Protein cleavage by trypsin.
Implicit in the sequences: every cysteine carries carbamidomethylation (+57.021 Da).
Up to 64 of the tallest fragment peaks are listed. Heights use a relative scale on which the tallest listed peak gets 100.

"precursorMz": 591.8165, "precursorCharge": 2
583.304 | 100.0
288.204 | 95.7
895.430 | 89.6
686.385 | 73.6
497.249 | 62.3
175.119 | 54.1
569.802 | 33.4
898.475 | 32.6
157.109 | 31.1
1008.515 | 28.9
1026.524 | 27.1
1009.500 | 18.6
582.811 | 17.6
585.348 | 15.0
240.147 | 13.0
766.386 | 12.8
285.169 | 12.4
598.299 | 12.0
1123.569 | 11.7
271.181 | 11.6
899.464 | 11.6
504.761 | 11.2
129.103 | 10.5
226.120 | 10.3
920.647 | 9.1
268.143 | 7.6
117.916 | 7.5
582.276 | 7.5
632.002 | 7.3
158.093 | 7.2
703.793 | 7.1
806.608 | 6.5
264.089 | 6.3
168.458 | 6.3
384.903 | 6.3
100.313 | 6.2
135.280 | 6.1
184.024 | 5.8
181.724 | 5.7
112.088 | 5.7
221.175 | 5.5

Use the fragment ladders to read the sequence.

The 2+ precursor at m/z 591.8165 corresponds to a neutral mass of 1181.618 Da.

y ions read from the C-terminal end; the starting point is water plus a proton (19.018):
y1 175.119: +156.101 = R
y2 288.204: +113.085 = L/I
y 686.385: +398.181 = residues not identified by this step
y 898.475: +212.090 = possibly D + P (order not shown)
y 1026.524: +128.049 = Q
From the last y ion to the intact peptide (MH+): 156.10 = R

b ladder, starting at 1.007 for a proton, read from the N-terminus:
b2 285.169: +284.162 = possibly Q + R (order not shown)
b4 497.249: +212.080 = possibly D + P (order not shown)
b5 598.299: +101.050 = T
b7 766.386: +168.087 = possibly A + P (order not shown)
b8 895.430: +129.044 = E
b9 1008.515: +113.085 = L/I
Mass difference, last b ion to MH+ minus H2O: 156.10 = R

These steps get as far as RQ[212.080]T[168.087]ELR, leaving the gaps open. Mass does not tell L from I, so L stands for either.

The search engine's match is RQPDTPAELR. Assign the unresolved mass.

212.080: PD, 212.080 by calculation
168.087: PA, 168.090 by calculation
Peptide mass: 1181.615 Da (calculated).

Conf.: near certain, 99%
Assigned peaks: precursor-NH3 2+ (583.304), y2 (288.204), b8 (895.430), y6 (686.385), b4 (497.249), y1 (175.119), y8 (898.475), y1-H2O (157.109), b9 (1008.515), y9 (1026.524), y9-NH3 (1009.500), precursor-H2O 2+ (582.811), b7 (766.386), b2 (285.169), b5 (598.299), y2-NH3 (271.181), b9 2+ (504.761), internal QP (226.120), b2-NH3 (268.143), y1-NH3 (158.093), immonium R-NH3 (112.088)